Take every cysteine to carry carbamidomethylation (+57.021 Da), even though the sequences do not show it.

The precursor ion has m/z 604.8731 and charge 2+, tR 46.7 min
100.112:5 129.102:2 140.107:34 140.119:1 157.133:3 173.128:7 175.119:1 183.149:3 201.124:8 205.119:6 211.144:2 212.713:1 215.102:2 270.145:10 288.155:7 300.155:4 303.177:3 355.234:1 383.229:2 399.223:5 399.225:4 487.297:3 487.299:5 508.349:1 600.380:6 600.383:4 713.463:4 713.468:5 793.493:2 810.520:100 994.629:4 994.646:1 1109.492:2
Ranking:
* VDK(+56.03)PLLK(+56.03)AGR | 0.90
Elemental formula: C55H97N15O15 | Calculated mass: 1207.7289 Da | Error: +2.3 ppm | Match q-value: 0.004 | Protein match: Large ribosomal subunit protein uL2B (RPL2B, P0CX46) | Species: Saccharomyces cerevisiae | Precursor neutral mass: 1207.732 Da | Residues the ladder does not order: V1-D2, A8-G9
Peak identities:
y1: 175.119
y3: 303.177
y4: 487.299
y5: 600.383
y6: 713.468
y7: 810.520
y8: 994.646
b2: 215.102
b3: 399.225
y7-NH3: 793.493
int. PL-CO: 183.149
int. PL: 211.144
int. DK(+56.03): 300.155
int. K(+56.03)PLL: 508.349

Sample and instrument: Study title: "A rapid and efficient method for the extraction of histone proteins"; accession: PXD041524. Source organism: Saccharomyces cerevisiae. Enzyme used for proteolysis: trypsin. Measurements were performed with Q Exactive HF as the instrument.